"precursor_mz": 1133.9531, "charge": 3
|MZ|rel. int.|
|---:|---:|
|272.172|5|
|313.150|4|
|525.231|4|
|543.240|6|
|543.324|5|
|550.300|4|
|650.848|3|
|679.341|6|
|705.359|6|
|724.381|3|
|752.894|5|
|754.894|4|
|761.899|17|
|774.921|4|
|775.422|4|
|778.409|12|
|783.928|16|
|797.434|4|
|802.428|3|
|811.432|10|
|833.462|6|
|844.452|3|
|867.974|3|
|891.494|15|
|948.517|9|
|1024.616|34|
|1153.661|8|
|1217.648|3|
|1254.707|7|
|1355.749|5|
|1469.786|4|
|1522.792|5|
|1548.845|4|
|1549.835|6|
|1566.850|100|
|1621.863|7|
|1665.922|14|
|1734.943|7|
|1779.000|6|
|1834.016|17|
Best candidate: LEHAVEVLGPTATFGVIVPNTTEPSALIAALP[Oxidation]R (confidence 20%) / LEHAVEVLGPTATFGVIVPNTTEP[Oxidation]SALIAALPR (confidence 15%) / another sequence or form (confidence 65%)
Measured neutral mass: 3398.837 Da
Explained peaks under the best match:
ion	m/z
y5	543.324
y10	1024.616
y11 +E	1153.661
y12 +T	1254.707
y13 +T	1355.749
y14 +N	1469.786
y15 +P	1566.850
y15(2+)	783.928
y16 +V	1665.922
y16(2+)	833.462
y17 +I	1779.000
b5	550.300
b6 +E	679.341
b7 +V	778.409
b8 +L	891.494
b9 +G	948.517
b12 +PTA	1217.648
b15 +TFG	1522.792
b15(2+)	761.899
b16 +V	1621.863
b16(2+)	811.432
b17 +I	1734.943
b17(2+)	867.974
b18 +V	1834.016
y15-H2O	1548.845
y15-NH3	1549.835
y15-H2O(2+)	774.921
y15-NH3(2+)	775.422
b13-H2O(2+)	650.848
b14-H2O(2+)	724.381
b15-H2O(2+)	752.894
b16-H2O(2+)	802.428
internal-PNT	313.150
internal-PNTTE	543.240

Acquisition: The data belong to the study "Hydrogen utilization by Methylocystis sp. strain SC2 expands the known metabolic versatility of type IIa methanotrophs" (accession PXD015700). Sample: Methylocystis hydrogenophila. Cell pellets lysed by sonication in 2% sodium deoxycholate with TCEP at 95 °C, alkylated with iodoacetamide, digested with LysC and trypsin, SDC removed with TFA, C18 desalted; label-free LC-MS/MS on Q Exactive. Sample conditions: strain: SC2; material: cells. Proteolysis was carried out with trypsin. Instrument of acquisition: Q Exactive.